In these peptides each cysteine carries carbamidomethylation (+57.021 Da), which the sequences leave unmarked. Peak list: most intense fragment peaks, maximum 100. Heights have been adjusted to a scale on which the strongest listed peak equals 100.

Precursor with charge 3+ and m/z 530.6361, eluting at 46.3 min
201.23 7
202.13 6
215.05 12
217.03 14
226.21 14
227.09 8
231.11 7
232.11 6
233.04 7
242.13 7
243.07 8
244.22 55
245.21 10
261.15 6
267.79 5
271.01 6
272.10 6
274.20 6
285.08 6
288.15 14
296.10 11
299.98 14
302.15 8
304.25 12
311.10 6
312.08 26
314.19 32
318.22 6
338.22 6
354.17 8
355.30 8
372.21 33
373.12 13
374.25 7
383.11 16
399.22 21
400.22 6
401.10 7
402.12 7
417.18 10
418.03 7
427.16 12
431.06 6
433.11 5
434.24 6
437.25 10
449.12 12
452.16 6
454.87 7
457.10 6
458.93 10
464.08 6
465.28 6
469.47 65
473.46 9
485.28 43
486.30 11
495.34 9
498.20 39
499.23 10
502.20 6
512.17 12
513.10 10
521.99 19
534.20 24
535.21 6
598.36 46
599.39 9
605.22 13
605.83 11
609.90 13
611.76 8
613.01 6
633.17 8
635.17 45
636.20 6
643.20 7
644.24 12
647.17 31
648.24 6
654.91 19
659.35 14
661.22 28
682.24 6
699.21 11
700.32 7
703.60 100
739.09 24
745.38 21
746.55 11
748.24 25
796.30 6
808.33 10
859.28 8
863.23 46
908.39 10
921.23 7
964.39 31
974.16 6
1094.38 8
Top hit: IAPVDADYFLIKPK
Match probability: 99%
Modifications: none | Elemental formula: C77H120N16O20 | Mass error: -0.0 ppm | Matched intensity: 35% | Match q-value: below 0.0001 | Organism: Bacillus subtilis | Stretches of unproven order: D5-A6, P13-K14
Marked peaks:
ion	m/z
y2	244.22
y3-H2O	354.17
y3	372.21
y7(2+)	454.87
y12(3+)	469.47
y4	485.28
y4 M+1	486.30
y8(2+)	512.17
y5	598.36
y5 M+1	599.39
y10(2+)	605.22
b11(2+)	609.90
y11(2+)	654.91
b7	682.24
y12(2+)	703.60
y13(2+)	739.09
y6	745.38
y6 M+1	746.55
y7	908.39

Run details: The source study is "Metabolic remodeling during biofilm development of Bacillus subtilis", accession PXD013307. organism=Bacillus subtilis subsp. subtilis NCIB 3610 = ATCC 6051 = DSM 10. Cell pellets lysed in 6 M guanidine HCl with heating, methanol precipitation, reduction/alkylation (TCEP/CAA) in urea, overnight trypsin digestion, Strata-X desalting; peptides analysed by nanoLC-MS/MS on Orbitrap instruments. Sample details: strain: NCIB 3610; material: pellicle biofilm cells; time: 32 h. The enzyme used for digestion was trypsin. Fragmented by HCD. Fragment m/z values are accurate only to about 0.5.